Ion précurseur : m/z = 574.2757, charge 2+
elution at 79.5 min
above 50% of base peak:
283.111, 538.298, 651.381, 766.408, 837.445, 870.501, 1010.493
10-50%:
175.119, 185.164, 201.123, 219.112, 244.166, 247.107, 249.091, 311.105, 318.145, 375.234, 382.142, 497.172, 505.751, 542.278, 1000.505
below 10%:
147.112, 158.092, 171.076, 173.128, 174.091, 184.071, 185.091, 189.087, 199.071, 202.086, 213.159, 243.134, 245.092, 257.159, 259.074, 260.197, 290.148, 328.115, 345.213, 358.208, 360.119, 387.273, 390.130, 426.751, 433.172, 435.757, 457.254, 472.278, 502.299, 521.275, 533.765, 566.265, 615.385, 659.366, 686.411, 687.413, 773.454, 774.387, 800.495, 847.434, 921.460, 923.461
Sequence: M[Oxidation]YADIYTVR
P(correct): 99%
Mods: oxidation on M1; Chemical formula: C51H78N12O16S; Calculated mass: 1146.5379 Da; Precursor error: -1.0 ppm; Share of listed intensity explained: 58%; Bond coverage: 7 of 8; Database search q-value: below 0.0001; From protein: DNA gyrase subunit B (gyrB, Q6MRR8); Organism: Bdellovibrio bacteriovorus; Precursor neutral mass: 1146.537 Da; Residues the ladder does not order: T7-V8
Annotated peaks: y7 (837.445), y6 (766.408), a2 (283.111), y5 (651.381), y4 (538.298), y1 (175.119), y8 (1000.505), b2 (311.105), precursor-CH4SO²⁺ (542.278), y3 (375.234), b3 (382.142), b2-CH4SO (247.107), b3-CH4SO (318.145), internal TV (201.123), b4 (497.172), b4-CH4SO (433.172), internal TV-CO (173.128), y3-NH3 (358.208), y2-NH3 (257.159), y1-NH3 (158.092), y4-NH3 (521.275)

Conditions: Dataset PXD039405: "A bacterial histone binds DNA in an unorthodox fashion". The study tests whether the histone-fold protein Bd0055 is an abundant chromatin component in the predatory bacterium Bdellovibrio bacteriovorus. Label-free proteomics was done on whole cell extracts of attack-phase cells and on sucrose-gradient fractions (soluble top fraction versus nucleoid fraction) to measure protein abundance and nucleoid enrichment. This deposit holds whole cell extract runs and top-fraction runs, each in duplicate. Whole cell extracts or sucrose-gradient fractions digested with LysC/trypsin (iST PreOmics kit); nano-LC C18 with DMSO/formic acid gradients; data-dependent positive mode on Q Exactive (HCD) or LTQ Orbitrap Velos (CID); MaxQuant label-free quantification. The protease here was trypsin. Frag. method: HCD.